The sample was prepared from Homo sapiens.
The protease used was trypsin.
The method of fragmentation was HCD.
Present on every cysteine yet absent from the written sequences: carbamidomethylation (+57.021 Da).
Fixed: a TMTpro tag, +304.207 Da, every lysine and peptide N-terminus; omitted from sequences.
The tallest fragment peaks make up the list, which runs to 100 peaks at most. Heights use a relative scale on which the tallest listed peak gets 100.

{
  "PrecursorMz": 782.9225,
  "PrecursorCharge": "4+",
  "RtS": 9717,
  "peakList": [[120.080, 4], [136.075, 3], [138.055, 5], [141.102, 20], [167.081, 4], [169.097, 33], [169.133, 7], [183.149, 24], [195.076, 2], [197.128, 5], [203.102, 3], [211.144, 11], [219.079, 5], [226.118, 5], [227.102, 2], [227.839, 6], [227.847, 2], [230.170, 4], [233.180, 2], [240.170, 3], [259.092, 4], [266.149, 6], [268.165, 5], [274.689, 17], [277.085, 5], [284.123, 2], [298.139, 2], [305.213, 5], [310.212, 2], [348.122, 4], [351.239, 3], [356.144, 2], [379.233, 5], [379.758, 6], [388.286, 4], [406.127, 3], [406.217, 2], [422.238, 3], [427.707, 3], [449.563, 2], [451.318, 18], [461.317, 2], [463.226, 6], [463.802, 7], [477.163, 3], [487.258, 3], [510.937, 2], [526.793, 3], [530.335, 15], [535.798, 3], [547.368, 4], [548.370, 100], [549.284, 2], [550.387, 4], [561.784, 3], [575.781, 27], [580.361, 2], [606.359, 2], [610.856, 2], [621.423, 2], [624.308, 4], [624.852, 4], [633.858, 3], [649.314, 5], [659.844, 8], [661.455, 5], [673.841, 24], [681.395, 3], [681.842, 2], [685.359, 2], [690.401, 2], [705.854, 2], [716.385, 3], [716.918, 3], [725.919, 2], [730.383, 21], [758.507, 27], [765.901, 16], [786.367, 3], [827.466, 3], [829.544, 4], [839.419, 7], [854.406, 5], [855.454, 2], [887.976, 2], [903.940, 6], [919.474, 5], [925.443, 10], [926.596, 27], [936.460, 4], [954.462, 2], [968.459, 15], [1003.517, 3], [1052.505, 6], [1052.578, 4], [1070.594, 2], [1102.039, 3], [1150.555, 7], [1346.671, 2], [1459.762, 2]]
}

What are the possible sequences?
RS[Phospho]PEAPQPVIAM[Oxidation]EEPAVPAPLPK, very strong, 99%

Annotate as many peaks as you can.
548.370 -> y2 | 169.097 -> internal AP | 926.596 -> y6 | 758.507 -> y4 | 575.781 -> b7 2+ | 673.841 -> b9 2+ | 183.149 -> internal PL-CO | 730.383 -> b10 2+ | 141.102 -> internal AP-CO | 451.318 -> y1 | 274.689 -> y2 2+ | 765.901 -> b11 2+ | 968.459 -> b14 2+ | 530.335 -> b2-H3PO4 | 211.144 -> internal PL | 925.443 -> b5 | 839.419 -> b12 2+ | 463.802 -> y6 2+ | 1150.555 -> b7 | 169.133 -> internal PV-CO | 903.940 -> b13 2+ | 266.149 -> internal PAP | 463.226 -> b5 2+ | 1052.505 -> b16 2+ | 379.758 -> y4 2+ | 268.165 -> internal PAV | 379.233 -> internal PAPL | 197.128 -> internal PV | 277.085 -> internal M[Oxidation]E | 919.474 -> b14-H3PO4 2+ | 661.455 -> y3 | 219.079 -> internal AM[Oxidation] | 305.213 -> cleaved tag | 226.118 -> internal PQ | 854.406 -> b4 | 829.544 -> y5 | 624.852 -> b9-H3PO4 2+ | 348.122 -> internal AM[Oxidation]E | 624.308 -> b8 2+ | 1052.578 -> b7-H3PO4 | 259.092 -> internal EE | 406.127 -> internal M[Oxidation]EE | 526.793 -> b7-H3PO4 2+ | 1102.039 -> b17 2+ | 1003.517 -> b16-H3PO4 2+ | 477.163 -> internal AM[Oxidation]EE | 716.918 -> b11-H3PO4 2+ | 681.395 -> b10-H3PO4 2+ | 427.707 -> b4 2+ | 827.466 -> b5-H3PO4 | 422.238 -> internal PQPV | 1459.762 -> b10 | 227.102 -> internal PE | 356.144 -> internal EEP | 606.359 -> internal PQPVIA | 298.139 -> internal PEA | 310.212 -> internal PVI | 1346.671 -> b9 | 461.317 -> b1

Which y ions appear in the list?
y1, y2, y3, y4, y5 and y6.

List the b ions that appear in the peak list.
b1, b4, b5, b7, b8, b9, b10, b11, b12, b13, b14, b16 and b17.